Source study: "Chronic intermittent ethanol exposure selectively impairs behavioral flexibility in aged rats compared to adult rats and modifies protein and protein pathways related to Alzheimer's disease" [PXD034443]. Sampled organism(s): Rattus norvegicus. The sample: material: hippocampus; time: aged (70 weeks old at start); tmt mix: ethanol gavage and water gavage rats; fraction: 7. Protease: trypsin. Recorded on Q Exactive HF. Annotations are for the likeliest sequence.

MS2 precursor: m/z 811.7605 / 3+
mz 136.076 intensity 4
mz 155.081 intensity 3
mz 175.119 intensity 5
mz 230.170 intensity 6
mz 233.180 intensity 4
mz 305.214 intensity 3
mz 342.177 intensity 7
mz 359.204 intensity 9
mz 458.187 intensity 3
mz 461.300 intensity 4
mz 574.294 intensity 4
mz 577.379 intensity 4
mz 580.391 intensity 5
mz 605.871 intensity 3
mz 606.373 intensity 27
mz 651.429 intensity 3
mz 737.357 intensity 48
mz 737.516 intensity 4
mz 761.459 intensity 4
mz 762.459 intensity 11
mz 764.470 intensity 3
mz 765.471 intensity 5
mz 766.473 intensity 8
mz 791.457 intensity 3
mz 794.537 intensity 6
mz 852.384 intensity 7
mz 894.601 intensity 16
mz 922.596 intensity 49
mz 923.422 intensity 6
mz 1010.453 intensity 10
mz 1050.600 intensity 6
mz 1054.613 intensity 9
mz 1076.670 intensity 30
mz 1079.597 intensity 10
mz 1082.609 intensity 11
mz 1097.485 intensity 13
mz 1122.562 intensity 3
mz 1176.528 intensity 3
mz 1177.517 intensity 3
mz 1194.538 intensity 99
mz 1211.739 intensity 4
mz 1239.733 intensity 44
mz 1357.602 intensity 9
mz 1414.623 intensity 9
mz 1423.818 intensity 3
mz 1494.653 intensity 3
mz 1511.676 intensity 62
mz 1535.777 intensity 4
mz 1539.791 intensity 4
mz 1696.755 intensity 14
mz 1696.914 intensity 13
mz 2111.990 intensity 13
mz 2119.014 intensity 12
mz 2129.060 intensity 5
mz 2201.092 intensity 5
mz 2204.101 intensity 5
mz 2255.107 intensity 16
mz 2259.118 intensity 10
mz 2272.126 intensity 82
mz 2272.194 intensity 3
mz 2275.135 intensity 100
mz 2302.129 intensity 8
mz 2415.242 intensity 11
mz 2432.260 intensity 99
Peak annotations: 175.119 -> y1+ +R; 359.204 -> y3+ +PS; 574.294 -> y5+ +SQ; 737.357 -> y6+ +Y; 852.384 -> y7+ +D; 923.422 -> y8+ +A; 1010.453 -> y9+ +S; 1097.485 -> y10+ +S; 1194.538 -> y11+ +P; 1357.602 -> y12+ +Y; 1414.623 -> y13+ +G; 1511.676 -> y14+ +P; 1696.755 -> y16+ +GQ; 737.516 -> b1+ +[+304.2071]-K[+304.2071]; 794.537 -> b2+ +G; 922.596 -> b3+ +Q; 1076.670 -> b5+ +PG; 1239.733 -> b6+ +Y; 1423.818 -> b8+ +PS; 1696.914 -> b11+ +SAD; 342.177 -> y3-NH3+; 1176.528 -> y11-H2O+; 1177.517 -> y11-NH3+; 1494.653 -> y14-NH3+; 894.601 -> a3+; 1211.739 -> a6+; 155.081 -> int PG; 458.187 -> int PSSAD; 136.076 -> immonium Y; 305.214 -> intact tag
Top hit: [+304.2071]-K[+304.2071]GQPGYPSSADYSQPSR
Confidence in the match: very strong, 99%
Modified residues: a TMTpro tag on the N-terminus and a TMTpro tag on K1
Precursor error: +0.6 ppm
Explained intensity: 50%
Protein match: Protein bassoon (Bsn, O88778)
Precursor neutral mass: 2432.260 Da